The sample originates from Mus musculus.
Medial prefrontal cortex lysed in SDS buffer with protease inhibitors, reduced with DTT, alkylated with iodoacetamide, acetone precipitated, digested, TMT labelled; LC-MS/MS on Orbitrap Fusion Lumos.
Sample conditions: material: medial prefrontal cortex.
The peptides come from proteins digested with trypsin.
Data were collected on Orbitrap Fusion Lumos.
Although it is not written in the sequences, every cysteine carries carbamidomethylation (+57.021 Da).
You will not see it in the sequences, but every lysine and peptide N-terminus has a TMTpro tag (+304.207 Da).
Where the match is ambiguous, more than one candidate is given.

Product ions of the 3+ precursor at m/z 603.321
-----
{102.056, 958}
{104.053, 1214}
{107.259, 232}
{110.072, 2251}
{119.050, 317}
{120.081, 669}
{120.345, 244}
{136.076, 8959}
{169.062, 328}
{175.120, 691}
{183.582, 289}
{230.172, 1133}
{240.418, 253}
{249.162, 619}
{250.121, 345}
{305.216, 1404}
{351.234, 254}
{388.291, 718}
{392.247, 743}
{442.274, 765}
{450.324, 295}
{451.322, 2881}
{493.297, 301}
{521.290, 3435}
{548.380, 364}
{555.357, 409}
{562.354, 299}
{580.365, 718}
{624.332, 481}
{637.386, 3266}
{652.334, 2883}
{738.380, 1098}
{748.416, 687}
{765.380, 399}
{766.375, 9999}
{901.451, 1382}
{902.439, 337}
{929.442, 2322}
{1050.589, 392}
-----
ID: SEMNYIEGEK
Conf.: very strong, 99%
Modifications: only the fixed ones; Calculated monoisotopic mass: 1806.9319 Da; Bond coverage: 8 of 9; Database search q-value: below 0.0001; Protein's organism: Mus musculus; Neutral mass: 1806.941 Da
Peak assignments:
* 102.056 = imm E
* 104.053 = imm M
* 136.076 = imm Y
* 305.216 = whole tag
* 392.247 = b1
* 451.322 = y1
* 493.297 = a2
* 521.290 = b2
* 562.354 = y2-H2O
* 580.365 = y2
* 624.332 = a3
* 637.386 = y3
* 652.334 = b3
* 738.380 = a4
* 748.416 = y4-H2O
* 766.375 = b4
* 929.442 = b5